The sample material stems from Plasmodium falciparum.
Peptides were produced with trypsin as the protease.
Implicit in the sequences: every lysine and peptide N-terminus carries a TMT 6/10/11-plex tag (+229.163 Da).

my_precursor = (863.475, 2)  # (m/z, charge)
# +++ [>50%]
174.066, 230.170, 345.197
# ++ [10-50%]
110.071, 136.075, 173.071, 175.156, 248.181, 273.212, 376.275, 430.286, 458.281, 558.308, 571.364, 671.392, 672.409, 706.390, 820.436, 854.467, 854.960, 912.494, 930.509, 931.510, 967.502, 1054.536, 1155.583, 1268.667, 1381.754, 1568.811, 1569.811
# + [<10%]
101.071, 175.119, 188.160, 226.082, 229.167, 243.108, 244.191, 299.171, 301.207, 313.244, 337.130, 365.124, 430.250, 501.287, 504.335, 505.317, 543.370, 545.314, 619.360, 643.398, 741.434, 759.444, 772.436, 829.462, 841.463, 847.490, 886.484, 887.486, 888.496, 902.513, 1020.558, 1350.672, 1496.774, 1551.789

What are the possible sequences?
DIITSFNSNEK [0.99]

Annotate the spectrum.
230.170: cleaved tag
345.197: b(1)
376.275: y(1)
458.281: b(2)
571.364: b(3)
1155.583: y(8)
1054.536: y(7)
430.286: a(2)
672.409: b(4)
854.960: p-NH3²⁺
854.467: p-H2O²⁺
706.390: y(4)
1268.667: y(9)
820.436: y(5)
967.502: y(6)
1381.754: y(10)
759.444: b(5)
619.360: y(3)
505.317: y(2)
543.370: a(3)
1020.558: b(7)
888.496: b(6)-H2O
741.434: b(5)-H2O
1350.672: b(10)

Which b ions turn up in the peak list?
b1, b2, b3, b4, b5, b7 and b10.

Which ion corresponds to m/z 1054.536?
m/z: 1054.536 | Ion: y(7) | Description: the last 7 residues (SFNSNEK), charge 1+

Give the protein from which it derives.
WD repeat-containing protein, putative (PF3D7_1410300, Q8ILZ2), residues 2764 to 2774.